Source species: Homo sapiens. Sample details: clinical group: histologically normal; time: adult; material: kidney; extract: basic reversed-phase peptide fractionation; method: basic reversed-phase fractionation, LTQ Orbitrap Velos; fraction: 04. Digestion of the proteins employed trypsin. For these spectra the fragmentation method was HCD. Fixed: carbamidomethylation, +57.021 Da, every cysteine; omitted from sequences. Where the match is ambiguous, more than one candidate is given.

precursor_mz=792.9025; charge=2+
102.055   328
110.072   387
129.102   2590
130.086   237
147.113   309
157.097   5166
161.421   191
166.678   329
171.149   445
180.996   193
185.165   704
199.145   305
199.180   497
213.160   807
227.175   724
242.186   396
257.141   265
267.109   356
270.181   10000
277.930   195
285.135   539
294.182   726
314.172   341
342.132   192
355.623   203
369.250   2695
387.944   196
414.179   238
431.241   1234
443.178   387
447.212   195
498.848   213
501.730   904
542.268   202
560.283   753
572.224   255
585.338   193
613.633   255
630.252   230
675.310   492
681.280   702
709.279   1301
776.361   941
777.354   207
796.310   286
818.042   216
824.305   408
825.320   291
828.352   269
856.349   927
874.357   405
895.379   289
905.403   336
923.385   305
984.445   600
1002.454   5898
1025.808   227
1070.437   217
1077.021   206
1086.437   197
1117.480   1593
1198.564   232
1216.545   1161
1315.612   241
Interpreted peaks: y1 +K = 147.113 | y2 +F = 294.182 | y3 +H = 431.241 | y4 +E = 560.283 | y5 +D = 675.310 | y6 +T = 776.361 | y7 +E = 905.403 | y8 +P = 1002.454 | y8(2+) = 501.730 | y9 +D = 1117.480 | y10 +V = 1216.545 | y11 +V = 1315.612 | b1 +(+43.01)-L = 157.097 | b2 +L = 270.181 | b3 +V = 369.250 | y1-NH3 = 130.086 | y4-H2O = 542.268 | y8-H2O = 984.445 | a1 = 129.102 | a2 = 242.186 | VV-CO internal = 171.149 | LV-CO internal = 185.165 | VV internal = 199.145 | LV internal = 213.160 | HF-CO internal = 257.141 | EH internal = 267.109 | HF internal = 285.135 | VVD internal = 314.172 | DPE internal = 342.132 | EHF internal = 414.179 | DPET internal = 443.178 | PETDE internal = 572.224 | PETDEH internal = 709.279 | imm(E) = 102.055 | imm(H) = 110.072
Call: (+43.01)-LLVVDPETDEHFK, probability 0.99
PTMs: carbamylation on the N-terminus; Chemical formula: C71H109N17O24; Calculated monoisotopic mass: 1583.7831 Da; Precursor mass error: +4.6 ppm; Matched intensity: 83%; Cleavages seen: 12 of 12; Protein: Na(+)/H(+) exchange regulatory cofactor NHE-RF2 (NHERF2, Q15599); Species: Homo sapiens; Precursor neutral mass: 1583.790 Da; Residues the ladder does not order: none